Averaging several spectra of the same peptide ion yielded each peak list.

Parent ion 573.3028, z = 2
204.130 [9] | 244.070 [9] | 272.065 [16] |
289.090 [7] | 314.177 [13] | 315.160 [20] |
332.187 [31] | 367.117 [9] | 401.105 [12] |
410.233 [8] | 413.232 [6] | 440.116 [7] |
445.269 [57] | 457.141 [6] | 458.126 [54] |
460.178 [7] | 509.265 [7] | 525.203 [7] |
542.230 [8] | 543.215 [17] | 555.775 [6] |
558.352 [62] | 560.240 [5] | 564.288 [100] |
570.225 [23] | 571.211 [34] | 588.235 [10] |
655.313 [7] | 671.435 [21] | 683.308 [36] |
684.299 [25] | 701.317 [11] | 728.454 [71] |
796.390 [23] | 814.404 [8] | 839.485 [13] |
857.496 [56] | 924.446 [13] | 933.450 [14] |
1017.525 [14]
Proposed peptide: QC(+57.02)EGLIIQGK
Match probability: 0.99
Theoretical neutral mass: 1144.5910 Da
Share of listed intensity explained: 87%
Assigned peaks:
564.288  precursor-H2O++
728.454  y7
558.352  y5
445.269  y4
857.496  y8
458.126  b4-NH3
683.308  b6-H2O
571.211  b5-NH3
332.187  y3
796.390  b7-H2O
570.225  b5-H2O
671.435  y6
315.160  y3-NH3
272.065  b2-NH3
1017.525  y9
839.485  y8-H2O
314.177  y3-H2O
924.446  b8-H2O
401.105  b3-NH3
701.317  b6
588.235  b5
204.130  y2
814.404  b7
460.178  internal C(+57.02)EGL
289.090  b2
509.265  y9++
457.141  b4-H2O
413.232  internal EGLI
560.240  a5

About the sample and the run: Sample species: Zea mays. Ion dissociation was performed by CID.